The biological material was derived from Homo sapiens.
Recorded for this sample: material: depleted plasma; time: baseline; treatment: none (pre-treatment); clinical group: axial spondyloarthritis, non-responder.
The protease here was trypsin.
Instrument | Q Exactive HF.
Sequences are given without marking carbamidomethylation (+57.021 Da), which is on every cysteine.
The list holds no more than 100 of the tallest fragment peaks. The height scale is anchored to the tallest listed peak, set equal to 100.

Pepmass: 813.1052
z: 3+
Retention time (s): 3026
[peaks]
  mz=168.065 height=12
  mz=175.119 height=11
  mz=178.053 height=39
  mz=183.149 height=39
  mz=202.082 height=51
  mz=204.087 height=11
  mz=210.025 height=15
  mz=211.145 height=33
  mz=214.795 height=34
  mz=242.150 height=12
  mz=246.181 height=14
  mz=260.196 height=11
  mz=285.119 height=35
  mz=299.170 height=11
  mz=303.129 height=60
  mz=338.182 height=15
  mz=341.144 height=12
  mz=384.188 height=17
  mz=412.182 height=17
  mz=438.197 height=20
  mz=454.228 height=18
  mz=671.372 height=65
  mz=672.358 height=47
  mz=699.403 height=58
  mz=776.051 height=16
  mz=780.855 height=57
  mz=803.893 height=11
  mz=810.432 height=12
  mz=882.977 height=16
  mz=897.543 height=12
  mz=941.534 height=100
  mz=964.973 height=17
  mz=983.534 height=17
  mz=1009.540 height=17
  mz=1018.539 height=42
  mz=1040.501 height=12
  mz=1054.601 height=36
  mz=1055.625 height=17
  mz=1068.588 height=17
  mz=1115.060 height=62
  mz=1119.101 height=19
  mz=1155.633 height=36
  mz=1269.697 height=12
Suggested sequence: SNTVASLHTEKNTLELSN[Ammonia-loss]GVIVK, 35%
Precursor neutral mass: 2436.294 Da
Marked peaks: y9 at 941.534, b3 at 303.129, y7 at 699.403, b2 at 202.082, y10 at 1054.601, b3-H2O at 285.119, b4-H2O at 384.188, y19-H2O++ at 1009.540, y16++ at 882.977, SLH internal at 338.182, y2 at 246.181, y12 at 1269.697, b10 at 1040.501, SN[Ammonia-loss]GV internal at 341.144